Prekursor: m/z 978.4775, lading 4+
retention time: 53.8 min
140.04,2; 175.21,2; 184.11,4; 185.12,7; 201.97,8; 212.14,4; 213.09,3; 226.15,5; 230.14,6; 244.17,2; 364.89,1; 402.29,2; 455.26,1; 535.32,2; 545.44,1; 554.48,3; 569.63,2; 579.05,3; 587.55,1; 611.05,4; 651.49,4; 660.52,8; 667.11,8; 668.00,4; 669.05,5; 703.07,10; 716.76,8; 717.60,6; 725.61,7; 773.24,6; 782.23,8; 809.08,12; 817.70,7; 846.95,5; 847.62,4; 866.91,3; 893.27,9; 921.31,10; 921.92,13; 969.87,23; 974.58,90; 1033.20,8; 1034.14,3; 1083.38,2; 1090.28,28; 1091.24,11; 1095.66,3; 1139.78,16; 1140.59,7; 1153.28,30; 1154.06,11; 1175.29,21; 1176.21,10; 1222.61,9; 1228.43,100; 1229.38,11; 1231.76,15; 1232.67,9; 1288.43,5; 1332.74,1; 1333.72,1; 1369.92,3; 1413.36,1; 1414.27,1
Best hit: QTPQPLRHQSYILAVNDQETGSDTTCWLPNDARR (99%)
Formula: C166H260N52O56S; Theoretical neutral mass: 3909.8816 Da; Share of listed intensity explained: 31%; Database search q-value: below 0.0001; Protein: Rho GTPase-activating protein 21 (Arhgap21, Q6DFV3); Protein positions: 740-773; Organism: Mus musculus; Neutral mass: 3909.881 Da; Order taken from the database: Q1-T2, P3-Q4, P5-S10, D17-E19, T20-D23, T24-D31, A32-R33
Peak assignments:
- y1+, 175.21
- b2-H2O+, 212.14
- b2+, 230.14
- y3+, 402.29
- b4+, 455.26
- b5-NH3+, 535.32
- y11++, 667.11
- b11++, 669.05
- b12++, 725.61
- b14++, 817.70
- y15++, 846.95
- b15++, 866.91
- y18++, 1033.20
- y19++, 1090.28
- y20++, 1139.78
- y30+++, 1153.28
- y21++, 1175.29
- y22-H2O++ or y32-NH3+++, 1222.61
- y22++ or y10+, 1231.76
- y23++, 1288.43
- y11+, 1332.74
- y11+ isotope, 1333.72
- y24++, 1369.92

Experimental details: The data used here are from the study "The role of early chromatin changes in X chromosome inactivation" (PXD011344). Sample origin: Mus musculus. Conditions of this sample: strain: TX1072 female embryonic stem cell line or derived clone; material: embryonic stem cell nuclear extract; extract: anti-FLAG immunoprecipitation, on-bead digest. Peptides were produced with trypsin as the protease. MS2 spectra: HCD, acquired on Orbitrap Fusion. MS2 resolution: low (0.5 m/z tolerance).